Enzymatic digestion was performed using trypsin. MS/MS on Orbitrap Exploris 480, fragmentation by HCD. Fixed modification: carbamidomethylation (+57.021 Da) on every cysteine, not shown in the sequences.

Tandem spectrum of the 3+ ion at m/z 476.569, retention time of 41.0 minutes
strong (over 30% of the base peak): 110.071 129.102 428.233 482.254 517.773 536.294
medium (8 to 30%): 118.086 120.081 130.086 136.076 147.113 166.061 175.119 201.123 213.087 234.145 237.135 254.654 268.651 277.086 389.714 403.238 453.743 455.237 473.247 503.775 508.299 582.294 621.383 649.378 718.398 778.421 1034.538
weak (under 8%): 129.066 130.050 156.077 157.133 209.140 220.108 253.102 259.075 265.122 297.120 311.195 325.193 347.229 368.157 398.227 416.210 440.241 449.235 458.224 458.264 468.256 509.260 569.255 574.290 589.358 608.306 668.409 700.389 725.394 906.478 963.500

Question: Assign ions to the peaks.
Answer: 482.254 b8++ | 536.294 b4 | 110.071 H immonium | 517.773 b9++ | 453.743 b7++ | 582.294 b10++ | 778.421 b6 | 649.378 b5 | 118.086 y1 | 455.237 p-CH4SO+++ | 389.714 b6++ | 201.123 y2-CH4SO | 473.247 b8-H2O++ | 277.086 internal-EM[Oxidation] | 268.651 b4++ | 508.299 a4 | 621.383 a5 | 1034.538 b9 | 325.193 b5++ | 259.075 internal-EM[Oxidation]-H2O | 963.500 b8 | 129.066 internal-GA | 906.478 b7 | 265.122 y2 | 458.224 y5-CH4SO | 509.260 b9-NH3++

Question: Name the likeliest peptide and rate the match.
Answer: IREHIEQGAEM[Oxidation]V (confident, 99%)

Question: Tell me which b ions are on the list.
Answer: b4, b5, b6, b7, b8, b9 and b10.

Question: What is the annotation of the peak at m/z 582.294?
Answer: The ion b10++ accounts for m/z 582.294: the first 10 residues (IREHIEQGAE), charge 2+.